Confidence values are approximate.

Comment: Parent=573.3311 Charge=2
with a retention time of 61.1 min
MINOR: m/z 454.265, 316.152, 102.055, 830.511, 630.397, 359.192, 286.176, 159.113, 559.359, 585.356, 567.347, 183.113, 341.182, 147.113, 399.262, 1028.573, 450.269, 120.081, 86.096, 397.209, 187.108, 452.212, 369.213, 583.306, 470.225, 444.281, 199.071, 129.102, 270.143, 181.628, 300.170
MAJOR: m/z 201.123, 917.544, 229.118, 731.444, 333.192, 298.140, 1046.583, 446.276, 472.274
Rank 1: VESVTALIWK
Chance of being right: 0.50
Other possibilities: VESVTALLWK (0.50)
The sequence fits with Ile and with Leu.
Annotated peaks, assuming the first: 86.10 [L/I immonium], 102.06 [E immonium], 129.10 [y1-H2O], 147.11 [y1], 159.11 [internal SV-CO], 187.11 [internal SV], 201.12 [a2], 229.12 [b2], 286.18 [internal TAL], 298.14 [b3-H2O], 300.17 [internal IW], 316.15 [b3], 333.19 [y2], 359.19 [internal SVTA], 397.21 [b4-H2O], 399.26 [internal TALI], 446.28 [y3], 450.27 [y8-H2O^2], 559.36 [y4], 630.40 [y5], 731.44 [y6], 830.51 [y7], 917.54 [y8], 1028.57 [y9-H2O], 1046.58 [y9]

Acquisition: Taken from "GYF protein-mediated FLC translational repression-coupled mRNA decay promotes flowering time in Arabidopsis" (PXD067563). The biological source of the sample is Arabidopsis thaliana. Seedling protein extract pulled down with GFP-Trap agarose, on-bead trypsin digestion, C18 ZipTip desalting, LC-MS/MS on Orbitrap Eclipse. Conditions of this sample: material: seedlings; time: 1 week old; genotype: wild type; treatment: GFP-Trap pull-down; extract: GFP-Trap immunoprecipitate, on-bead digest. The peptides result from digestion with trypsin. The instrument was Orbitrap Eclipse, and the fragmentation method was HCD.